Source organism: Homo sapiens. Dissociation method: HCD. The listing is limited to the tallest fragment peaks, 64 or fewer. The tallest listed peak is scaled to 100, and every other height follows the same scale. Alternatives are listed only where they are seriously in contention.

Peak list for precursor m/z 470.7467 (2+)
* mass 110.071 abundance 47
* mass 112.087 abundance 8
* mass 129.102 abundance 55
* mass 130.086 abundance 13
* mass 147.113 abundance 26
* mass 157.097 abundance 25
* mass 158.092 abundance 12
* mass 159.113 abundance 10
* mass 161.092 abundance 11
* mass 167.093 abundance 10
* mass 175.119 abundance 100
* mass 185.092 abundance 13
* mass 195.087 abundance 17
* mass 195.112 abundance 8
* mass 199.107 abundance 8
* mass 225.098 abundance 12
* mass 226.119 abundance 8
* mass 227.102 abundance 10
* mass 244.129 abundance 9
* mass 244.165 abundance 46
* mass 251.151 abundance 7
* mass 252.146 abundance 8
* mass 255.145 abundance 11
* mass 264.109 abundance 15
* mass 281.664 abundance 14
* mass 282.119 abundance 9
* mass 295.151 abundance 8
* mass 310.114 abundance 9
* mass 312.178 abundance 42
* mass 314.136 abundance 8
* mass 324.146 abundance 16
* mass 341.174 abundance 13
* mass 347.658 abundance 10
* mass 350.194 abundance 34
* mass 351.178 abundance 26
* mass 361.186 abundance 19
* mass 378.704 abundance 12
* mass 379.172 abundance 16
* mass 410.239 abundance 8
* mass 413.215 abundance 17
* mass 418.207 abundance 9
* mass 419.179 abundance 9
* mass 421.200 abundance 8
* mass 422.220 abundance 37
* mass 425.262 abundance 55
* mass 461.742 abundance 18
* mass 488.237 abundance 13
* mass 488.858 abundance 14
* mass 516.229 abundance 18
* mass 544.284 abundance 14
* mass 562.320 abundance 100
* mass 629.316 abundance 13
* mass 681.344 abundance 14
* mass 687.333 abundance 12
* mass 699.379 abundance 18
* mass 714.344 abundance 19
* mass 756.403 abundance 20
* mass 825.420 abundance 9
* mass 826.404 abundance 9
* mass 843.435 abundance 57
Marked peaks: 175.119 is y1, 312.178 is y2, 425.262 is y3, 562.320 is y4, 281.664 is y4(2+), 699.379 is y5, 350.194 is y5(2+), 756.403 is y6, 378.704 is y6(2+), 843.435 is y7, 422.220 is y7(2+), 185.092 is b2, 379.172 is b4, 516.229 is b5, 629.316 is b6, 158.092 is y1-NH3, 295.151 is y2-NH3, 825.420 is y7-H2O, 826.404 is y7-NH3, 413.215 is y7-H2O(2+), 157.097 is a2, 351.178 is a4, 488.237 is a5, 461.742 is prec-H2O(2+), 167.093 is int GH-CO, 195.087 is int GH, 251.151 is int HL, 264.109 is int SGH-H2O, 282.119 is int SGH, 419.179 is int SGHH, 110.071 is imm H, 112.087 is imm R-NH3
Peptide matches:
  PSGHHLHR - 0.99
Mods: none
Elemental formula: C40H61N17O10
Calculated mass: 939.4787 Da
Explained intensity: 66%
Protein: Latent-transforming growth factor beta-binding protein 4 (LTBP4, Q8N2S1)
Location: 822-829
Species: Homo sapiens